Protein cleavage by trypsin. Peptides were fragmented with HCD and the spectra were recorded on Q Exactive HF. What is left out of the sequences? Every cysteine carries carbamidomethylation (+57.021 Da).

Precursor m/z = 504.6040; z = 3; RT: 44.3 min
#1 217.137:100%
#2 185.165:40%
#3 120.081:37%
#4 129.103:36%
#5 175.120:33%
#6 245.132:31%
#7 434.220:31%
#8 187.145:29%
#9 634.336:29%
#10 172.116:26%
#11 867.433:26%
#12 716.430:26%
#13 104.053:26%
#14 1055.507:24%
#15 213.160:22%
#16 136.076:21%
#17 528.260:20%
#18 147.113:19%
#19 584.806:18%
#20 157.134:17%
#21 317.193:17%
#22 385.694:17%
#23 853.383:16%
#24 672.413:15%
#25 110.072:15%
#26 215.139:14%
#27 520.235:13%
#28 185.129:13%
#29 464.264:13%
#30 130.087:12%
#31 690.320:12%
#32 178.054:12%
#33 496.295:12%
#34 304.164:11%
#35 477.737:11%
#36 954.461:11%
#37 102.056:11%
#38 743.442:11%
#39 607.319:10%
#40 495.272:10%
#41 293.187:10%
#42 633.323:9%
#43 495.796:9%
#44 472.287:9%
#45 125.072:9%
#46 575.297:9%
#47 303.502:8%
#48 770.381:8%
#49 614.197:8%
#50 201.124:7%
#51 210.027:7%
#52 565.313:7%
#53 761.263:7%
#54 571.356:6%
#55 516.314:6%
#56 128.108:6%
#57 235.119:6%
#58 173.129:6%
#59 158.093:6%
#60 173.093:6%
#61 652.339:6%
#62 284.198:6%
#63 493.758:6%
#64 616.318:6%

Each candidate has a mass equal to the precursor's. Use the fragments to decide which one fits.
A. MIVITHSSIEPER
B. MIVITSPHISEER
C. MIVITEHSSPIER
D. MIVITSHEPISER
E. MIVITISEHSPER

MIVITSPHISEER, candidate B.

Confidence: confident
What each peak is:
mz,ion
175.12,y(1)
304.16,y(2)
520.24,y(4)
633.32,y(5)
770.38,y(6)
385.69,y(6)^2+
867.43,y(7)
434.22,y(7)^2+
954.46,y(8)
477.74,y(8)^2+
1055.51,y(9)
528.26,y(9)^2+
584.81,y(10)^2+
634.34,y(11)^2+
245.13,b(2)
158.09,y(1)-17
217.14,a(2)
173.13,int IS-28
185.17,int IV-28
187.15,int IT-28
201.12,int IS
213.16,int IV
215.14,int IT
235.12,int PH
102.06,immonium E
104.05,immonium M
110.07,immonium H